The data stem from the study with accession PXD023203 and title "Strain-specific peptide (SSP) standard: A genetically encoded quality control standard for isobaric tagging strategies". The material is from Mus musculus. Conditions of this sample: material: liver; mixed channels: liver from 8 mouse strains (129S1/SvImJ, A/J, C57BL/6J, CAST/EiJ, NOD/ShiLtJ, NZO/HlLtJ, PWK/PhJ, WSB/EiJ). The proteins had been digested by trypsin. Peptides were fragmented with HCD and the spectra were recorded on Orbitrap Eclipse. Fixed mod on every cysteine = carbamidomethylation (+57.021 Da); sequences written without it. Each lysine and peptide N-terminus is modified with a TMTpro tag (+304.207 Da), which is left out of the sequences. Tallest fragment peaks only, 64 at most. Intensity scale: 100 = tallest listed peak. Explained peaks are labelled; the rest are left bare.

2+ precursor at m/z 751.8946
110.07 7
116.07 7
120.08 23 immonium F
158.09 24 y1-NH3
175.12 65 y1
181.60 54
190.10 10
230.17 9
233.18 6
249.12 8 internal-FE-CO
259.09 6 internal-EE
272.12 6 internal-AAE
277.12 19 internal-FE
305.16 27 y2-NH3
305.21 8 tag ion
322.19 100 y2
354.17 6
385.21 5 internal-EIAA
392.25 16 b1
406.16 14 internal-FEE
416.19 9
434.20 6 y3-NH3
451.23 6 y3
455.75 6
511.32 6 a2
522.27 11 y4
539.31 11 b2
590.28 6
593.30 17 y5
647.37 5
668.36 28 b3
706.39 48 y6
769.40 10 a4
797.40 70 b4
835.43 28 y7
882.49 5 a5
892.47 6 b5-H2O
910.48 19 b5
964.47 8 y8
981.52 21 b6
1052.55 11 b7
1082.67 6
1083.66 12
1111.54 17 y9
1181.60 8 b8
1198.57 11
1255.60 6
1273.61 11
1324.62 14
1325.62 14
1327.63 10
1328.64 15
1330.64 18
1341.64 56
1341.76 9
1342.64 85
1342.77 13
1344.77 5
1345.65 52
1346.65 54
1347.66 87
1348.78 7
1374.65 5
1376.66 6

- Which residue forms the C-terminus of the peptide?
  Residue: arginine (R).

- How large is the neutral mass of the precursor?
  1501.775 Da, i.e. (m/z − 1.00728) × 2.

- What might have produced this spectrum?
  SFEEIAAEFR 99%

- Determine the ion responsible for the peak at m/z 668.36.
  The m/z 668.36 peak is b3, meaning the first 3 residues (SFE), charge 1+.

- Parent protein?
  Solute carrier family 2, facilitated glucose transporter member 2 (Slc2a2, P14246), residues 490 to 499.

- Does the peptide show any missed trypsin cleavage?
  None were missed.